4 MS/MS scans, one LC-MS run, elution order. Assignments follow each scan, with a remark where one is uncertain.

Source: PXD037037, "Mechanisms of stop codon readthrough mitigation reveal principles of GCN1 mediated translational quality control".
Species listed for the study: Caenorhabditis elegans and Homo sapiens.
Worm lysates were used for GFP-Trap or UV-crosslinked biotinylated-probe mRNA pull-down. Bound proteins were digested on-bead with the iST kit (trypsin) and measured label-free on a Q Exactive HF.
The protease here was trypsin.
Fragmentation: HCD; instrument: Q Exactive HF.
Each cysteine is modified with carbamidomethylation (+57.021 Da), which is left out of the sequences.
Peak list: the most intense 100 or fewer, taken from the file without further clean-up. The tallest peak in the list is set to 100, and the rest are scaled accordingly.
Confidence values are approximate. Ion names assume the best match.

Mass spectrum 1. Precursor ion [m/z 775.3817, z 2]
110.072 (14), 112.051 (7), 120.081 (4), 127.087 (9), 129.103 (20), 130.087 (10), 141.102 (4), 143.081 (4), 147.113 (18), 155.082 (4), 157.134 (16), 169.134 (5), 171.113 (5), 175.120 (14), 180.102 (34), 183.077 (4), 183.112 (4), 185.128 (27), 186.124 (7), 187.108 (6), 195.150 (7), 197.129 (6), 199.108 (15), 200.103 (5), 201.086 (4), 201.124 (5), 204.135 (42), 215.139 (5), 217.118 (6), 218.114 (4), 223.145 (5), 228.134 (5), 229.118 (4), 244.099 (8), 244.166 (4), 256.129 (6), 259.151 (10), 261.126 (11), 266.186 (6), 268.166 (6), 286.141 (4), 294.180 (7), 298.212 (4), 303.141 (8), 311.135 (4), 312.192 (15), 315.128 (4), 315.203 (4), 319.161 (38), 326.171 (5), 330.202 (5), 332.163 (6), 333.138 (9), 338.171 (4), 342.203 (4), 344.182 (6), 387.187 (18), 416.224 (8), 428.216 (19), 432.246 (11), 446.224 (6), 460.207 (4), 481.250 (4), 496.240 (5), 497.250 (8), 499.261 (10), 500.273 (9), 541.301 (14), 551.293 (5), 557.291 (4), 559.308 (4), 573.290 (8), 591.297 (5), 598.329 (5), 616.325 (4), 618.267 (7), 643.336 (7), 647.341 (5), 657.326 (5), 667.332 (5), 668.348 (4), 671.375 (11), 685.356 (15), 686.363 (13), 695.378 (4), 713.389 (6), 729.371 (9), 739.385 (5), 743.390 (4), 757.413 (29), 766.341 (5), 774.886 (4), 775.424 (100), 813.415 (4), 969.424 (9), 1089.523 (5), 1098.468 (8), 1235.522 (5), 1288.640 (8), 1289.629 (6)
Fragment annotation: 147.113 is y1 +K, 499.261 is y4 +HTN, 598.329 is y5 +V, 813.415 is y8 +SGA, 1089.523 is y10 +FE, 1288.640 is y12 +AQ, 261.126 is b2 +IM(ox), 332.163 is b3 +A, 129.103 is y1-18, 130.087 is y1-17, 481.250 is y4-18, 197.129 is b2-64, 268.166 is b3-64, 110.072 is imm(H), 120.081 is imm(F)
Possible peptides:
  IM(ox)AQFESGAVHTNK isolated at M+1, probability 0.80
  anything else, probability 0.20
Precursor neutral mass: 1548.749 Da (M+1 peak)

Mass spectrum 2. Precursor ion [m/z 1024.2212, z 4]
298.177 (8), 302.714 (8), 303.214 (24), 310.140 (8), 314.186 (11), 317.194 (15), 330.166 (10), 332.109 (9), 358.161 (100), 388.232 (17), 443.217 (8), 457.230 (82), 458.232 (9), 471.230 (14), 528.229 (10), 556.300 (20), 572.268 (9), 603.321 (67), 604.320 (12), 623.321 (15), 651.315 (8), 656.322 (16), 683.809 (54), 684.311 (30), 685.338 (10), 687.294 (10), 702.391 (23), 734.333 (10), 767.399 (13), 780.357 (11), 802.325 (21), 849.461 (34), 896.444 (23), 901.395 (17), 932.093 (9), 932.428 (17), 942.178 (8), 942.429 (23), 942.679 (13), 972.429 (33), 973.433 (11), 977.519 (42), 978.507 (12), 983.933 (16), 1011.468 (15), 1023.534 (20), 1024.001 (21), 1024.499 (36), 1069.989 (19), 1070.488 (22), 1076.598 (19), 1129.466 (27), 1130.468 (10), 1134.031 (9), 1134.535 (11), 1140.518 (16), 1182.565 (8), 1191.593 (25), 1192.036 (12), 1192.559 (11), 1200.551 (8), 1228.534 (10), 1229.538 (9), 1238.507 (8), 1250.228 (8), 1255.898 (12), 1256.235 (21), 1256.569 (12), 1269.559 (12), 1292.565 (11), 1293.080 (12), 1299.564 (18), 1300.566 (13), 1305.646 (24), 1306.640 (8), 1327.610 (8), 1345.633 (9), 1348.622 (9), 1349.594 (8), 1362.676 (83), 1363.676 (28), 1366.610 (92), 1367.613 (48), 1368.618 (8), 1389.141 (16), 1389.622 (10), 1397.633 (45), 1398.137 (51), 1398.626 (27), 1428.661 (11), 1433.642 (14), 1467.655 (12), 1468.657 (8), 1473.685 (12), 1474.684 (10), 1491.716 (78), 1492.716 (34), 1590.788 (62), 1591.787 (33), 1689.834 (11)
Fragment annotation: 303.214 is y2 +RK, 767.399 is y6, 896.444 is y7 +E, 1011.468 is y8 +D, 1140.518 is y9 +E, 1269.559 is y10 +E, 1366.610 is y11 +P, 683.809 is y11^2, 1467.655 is y12 +T, 734.333 is y12^2, 1069.989 is y18^2, 1134.031 is y19^2 +K, 1292.565 is y22^2 +SDD, 1397.633 is y24^2 +PL, 932.093 is y24^3, 1255.898 is y33^3, 942.178 is y33^4, 1129.466 is b10, 1228.534 is b11 +V, 1299.564 is b12 +A, 1192.559 is b22^2, 1348.622 is y11-18, 1349.594 is y11-17, 1389.141 is y24-17^2, 1473.685 is y26-18^2, 310.140 is b3-18, 651.315 is b6-18, 780.357 is b7-18, 1491.716 is b14-18, 298.177 is PLS internal, 332.109 is TDD internal, 528.229 is PLSDD internal, 572.268 is PPFET internal, 656.322 is PLSDDK internal, 687.294 is PPFETD internal, 684.311 is y11^2 13C, 932.428 is y24^3 13C, 942.429 is y33^4 13C, 942.679 is y33^4 13C2, 1070.488 is y18^2 13C, 1130.468 is b10 13C, 1134.535 is y19^2 13C, 1229.538 is b11 13C, 1256.235 is y33^3 13C, 1256.569 is y33^3 13C2, 1300.566 is b12 13C, 1367.613 is y11 13C, 1368.618 is y11 13C2, 1398.137 is y24^2 13C, 1468.657 is y12 13C, 1492.716 is b14-18 13C
Possible peptides:
  EPTPPFETDDVAPLSDDKPQFGNQTPEEDETTFDRK isolated at M+1, probability 0.99
Modified residues: none
Bonds covered: 16 of 35
Source protein: Reticulon-like protein (ret-1, G5EDI2)
Precursor neutral mass: 4092.856 Da (M+1 peak)

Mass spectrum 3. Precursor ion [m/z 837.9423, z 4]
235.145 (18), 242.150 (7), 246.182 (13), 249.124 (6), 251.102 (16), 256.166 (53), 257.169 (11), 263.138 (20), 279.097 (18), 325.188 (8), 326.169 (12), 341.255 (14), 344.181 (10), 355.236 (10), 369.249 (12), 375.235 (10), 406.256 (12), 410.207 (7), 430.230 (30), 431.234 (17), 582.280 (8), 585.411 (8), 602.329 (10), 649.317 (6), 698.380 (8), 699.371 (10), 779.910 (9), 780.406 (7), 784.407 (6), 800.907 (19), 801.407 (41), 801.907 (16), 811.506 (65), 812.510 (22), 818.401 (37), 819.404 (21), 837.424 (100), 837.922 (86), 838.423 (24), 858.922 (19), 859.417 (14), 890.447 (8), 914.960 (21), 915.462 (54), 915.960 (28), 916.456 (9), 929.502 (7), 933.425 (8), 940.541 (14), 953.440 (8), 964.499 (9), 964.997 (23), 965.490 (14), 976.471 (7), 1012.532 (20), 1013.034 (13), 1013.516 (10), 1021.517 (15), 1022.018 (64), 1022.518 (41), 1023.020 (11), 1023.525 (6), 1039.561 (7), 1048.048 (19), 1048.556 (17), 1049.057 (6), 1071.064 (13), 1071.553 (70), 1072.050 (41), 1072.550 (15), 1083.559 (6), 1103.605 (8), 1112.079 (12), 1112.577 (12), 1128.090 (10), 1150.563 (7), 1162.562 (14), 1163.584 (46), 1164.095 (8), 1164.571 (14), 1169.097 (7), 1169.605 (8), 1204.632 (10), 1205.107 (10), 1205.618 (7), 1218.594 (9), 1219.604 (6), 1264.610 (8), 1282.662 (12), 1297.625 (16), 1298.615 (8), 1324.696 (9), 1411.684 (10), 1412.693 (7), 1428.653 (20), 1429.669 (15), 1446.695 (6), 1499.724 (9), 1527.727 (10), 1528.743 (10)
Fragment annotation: 585.411 is y5, 811.506 is y7 +PE, 406.256 is y7^2, 940.541 is y8 +E, 1103.605 is y9 +Y, 1012.532 is y17^2, 1048.048 is y18^2 +A, 1083.559 is y19^2 +A, 1112.079 is y20^2 +G, 1169.097 is y21^2 +N, 1204.632 is y22^2 +A, 964.499 is y26^3, 344.181 is b3 +ITE, 699.371 is b6 +IQN, 1324.696 is b13, 326.169 is b3-18, 812.510 is y7 13C, 1013.034 is y17^2 13C, 1048.556 is y18^2 13C, 1049.057 is y18^2 13C2, 1112.577 is y20^2 13C, 1169.605 is y21^2 13C
Possible peptides:
  ITEIQNLQANGAAAQRPEQPNYEPELLALR isolated at M+1, probability 0.99
Modified residues: none
Bonds covered: 13 of 29
Source protein: DUF4476 domain-containing protein (CELE_R148.3, Q8ITY8)
Precursor neutral mass: 3347.740 Da (M+1 peak)

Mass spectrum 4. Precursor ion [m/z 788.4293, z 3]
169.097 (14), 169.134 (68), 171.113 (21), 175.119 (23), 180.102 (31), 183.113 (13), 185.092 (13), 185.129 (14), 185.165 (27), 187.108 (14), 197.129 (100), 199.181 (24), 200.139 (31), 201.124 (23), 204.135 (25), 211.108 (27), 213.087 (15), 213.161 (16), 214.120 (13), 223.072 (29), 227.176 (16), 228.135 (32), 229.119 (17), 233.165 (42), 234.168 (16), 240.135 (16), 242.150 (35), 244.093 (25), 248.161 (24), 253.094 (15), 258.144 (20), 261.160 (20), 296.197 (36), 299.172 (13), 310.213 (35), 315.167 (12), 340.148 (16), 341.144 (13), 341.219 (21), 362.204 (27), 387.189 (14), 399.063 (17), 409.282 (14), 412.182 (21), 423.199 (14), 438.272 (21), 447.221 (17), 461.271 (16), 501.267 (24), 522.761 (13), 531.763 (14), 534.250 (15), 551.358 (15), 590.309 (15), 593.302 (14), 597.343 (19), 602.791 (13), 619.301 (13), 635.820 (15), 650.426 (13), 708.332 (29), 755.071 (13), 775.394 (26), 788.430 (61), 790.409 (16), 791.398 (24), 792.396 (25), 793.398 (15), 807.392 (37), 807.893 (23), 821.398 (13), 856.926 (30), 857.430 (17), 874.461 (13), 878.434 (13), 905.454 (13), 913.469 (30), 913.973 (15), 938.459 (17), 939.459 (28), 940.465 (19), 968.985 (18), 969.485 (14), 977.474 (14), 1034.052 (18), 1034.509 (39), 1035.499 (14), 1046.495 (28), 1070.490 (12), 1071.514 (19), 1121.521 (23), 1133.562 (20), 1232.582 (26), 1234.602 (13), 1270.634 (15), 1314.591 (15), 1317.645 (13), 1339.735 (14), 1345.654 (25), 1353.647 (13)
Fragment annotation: 248.161 is y2 +TK, 362.204 is y3 +N, 461.271 is y4 +V, 590.309 is y5 +E, 905.454 is y8 +DTV, 1034.509 is y9 +E, 1133.562 is y10 +V, 1270.634 is y11 +H, 635.820 is y11^2, 807.392 is y16^2, 856.926 is y17^2 +V, 913.469 is y18^2 +L, 1034.052 is y20^2 +LQ, 755.071 is y22^3 +PV, 197.129 is b2 +VP, 296.197 is b3 +V, 409.282 is b4 +L, 650.426 is b6 +QL, 968.985 is y19-17^2, 169.134 is a2, 228.135 is VGA internal, 310.213 is PVL internal, 315.167 is VNT internal, 341.219 is VLQ internal, 438.272 is PVLQ internal, 551.358 is PVLQL internal, 807.893 is y16^2 13C, 857.430 is y17^2 13C, 913.973 is y18^2 13C, 969.485 is y19-17^2 13C
Possible peptides:
  VPVLQLVGAGSAHVEDTVEVNTK isolated at M+1, probability 0.99
Modified residues: none
Bonds covered: 15 of 22
Source protein: Protein NDRG3 (ndrr-1, Q9U283)
Precursor neutral mass: 2362.266 Da (M+1 peak)